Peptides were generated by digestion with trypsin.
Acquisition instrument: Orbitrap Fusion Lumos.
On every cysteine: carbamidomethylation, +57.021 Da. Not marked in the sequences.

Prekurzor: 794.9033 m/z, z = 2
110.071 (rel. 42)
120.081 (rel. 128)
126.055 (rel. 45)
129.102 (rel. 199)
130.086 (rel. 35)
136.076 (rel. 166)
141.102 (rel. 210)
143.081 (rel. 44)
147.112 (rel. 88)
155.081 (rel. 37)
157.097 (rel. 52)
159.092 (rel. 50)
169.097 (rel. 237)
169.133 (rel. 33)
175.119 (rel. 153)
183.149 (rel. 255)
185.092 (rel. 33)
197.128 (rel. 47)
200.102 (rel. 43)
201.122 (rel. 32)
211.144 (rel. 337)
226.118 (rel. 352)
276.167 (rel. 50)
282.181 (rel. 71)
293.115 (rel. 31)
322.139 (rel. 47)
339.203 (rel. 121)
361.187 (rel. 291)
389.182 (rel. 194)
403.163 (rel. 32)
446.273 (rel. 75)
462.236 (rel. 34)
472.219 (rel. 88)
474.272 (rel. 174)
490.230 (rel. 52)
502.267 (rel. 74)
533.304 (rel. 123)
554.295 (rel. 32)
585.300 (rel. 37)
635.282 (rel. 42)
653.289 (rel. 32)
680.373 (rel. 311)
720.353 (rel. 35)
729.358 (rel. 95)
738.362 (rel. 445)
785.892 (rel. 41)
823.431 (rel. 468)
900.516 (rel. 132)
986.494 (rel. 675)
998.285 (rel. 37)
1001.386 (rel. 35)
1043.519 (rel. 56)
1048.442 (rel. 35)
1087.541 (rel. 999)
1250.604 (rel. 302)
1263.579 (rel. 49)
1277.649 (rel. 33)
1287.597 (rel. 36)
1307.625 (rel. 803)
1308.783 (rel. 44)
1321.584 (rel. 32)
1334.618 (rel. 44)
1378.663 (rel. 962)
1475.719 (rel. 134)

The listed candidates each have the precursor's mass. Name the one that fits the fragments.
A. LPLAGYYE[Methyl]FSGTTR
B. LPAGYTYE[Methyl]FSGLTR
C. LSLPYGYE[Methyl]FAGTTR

Candidate B.

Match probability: 90%
Fragment annotation:
ion	m/z
y1	175.12
y2	276.17
y4	446.27
y5	533.30
y6	680.37
y7	823.43
y8	986.49
y9	1087.54
y10	1250.60
y11	1307.63
y12	1378.66
y13	1475.72
y13 2+	738.36
b2	211.14
b3	282.18
b4	339.20
b5	502.27
y13-H2O 2+	729.36
b6-H2O	585.30
a2	183.15
a5	474.27
precursor-H2O 2+	785.89
int PA-CO	141.10
int PA	169.10
int PAG	226.12
int GYT	322.14
int PAGY	389.18
int PAGYT	490.23
int PAGYTY	653.29
imm(F)	120.08
imm(Y)	136.08